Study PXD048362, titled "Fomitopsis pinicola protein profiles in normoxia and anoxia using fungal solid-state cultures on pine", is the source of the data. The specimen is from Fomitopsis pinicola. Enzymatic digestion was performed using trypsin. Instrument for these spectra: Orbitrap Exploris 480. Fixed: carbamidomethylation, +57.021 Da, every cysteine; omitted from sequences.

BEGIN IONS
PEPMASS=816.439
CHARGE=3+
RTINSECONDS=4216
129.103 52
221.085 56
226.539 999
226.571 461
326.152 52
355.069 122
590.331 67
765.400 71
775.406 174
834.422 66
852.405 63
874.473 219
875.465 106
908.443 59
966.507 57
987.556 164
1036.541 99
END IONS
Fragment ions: 590.33 y6 | 775.41 y8 | 874.47 y9 | 987.56 y10 | 1036.54 b11
Sequence: VHSLGEAASLAGPNGVLVNATGLGSR
Est. probability: 90%
Mods: none | Calculated monoisotopic mass: 2446.2928 Da | Matched intensity: 25% | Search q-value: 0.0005 | Residues whose order the peaks leave open: V1-A11, G12-V16, N19-A20, T21-R26